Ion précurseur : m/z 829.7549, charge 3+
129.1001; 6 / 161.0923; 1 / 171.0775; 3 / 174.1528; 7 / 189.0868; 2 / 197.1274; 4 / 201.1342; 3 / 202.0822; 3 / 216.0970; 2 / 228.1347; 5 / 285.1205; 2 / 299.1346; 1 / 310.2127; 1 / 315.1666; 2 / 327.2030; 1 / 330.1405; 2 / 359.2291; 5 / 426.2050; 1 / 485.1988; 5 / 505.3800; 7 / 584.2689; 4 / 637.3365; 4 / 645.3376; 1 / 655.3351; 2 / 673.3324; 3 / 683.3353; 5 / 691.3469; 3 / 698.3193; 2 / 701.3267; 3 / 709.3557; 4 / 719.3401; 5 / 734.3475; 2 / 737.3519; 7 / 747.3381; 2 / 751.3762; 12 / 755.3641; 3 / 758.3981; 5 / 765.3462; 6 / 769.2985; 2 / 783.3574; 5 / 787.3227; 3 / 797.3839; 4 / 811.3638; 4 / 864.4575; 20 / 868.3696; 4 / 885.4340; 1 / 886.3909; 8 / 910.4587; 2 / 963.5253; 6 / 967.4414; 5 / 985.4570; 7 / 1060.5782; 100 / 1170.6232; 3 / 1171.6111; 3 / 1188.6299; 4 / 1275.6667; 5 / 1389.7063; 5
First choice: STNPNSADVVLNSQPVLNYDALR
How sure: 99%
Modifications: none | Elemental formula: C106H171N31O38 | Calculated mass: 2486.2401 Da | Precursor mass error: +1.1 ppm | Intensity explained: 69% | Peptide ends: one end was not made by the enzyme
Interpreted peaks: {"161.09": "a(2)", "171.08": "b(2)-H2O", "189.09": "b(2)", "197.13": "int PV", "202.08": "int NS", "216.10": "int TN", "228.13": "int LN", "285.12": "b(3)-H2O", "299.13": "int PNS", "310.21": "int PVL", "315.17": "int LNS", "327.20": "int VLN", "330.14": "int NSQ", "485.20": "int PNSAD", "584.27": "int PNSADV", "637.34": "y(5)", "734.35": "y(6)-NH3", "751.38": "y(6)", "787.32": "b(8)", "864.46": "y(7)", "886.39": "b(9)", "963.53": "y(8)", "967.44": "b(10)-H2O", "985.46": "b(10)", "1060.58": "y(9)", "1170.62": "y(10)-H2O", "1171.61": "y(10)-NH3", "1188.63": "y(10)", "1275.67": "y(11)", "1389.71": "y(12)"}

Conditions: Digestion of the proteins employed trypsin.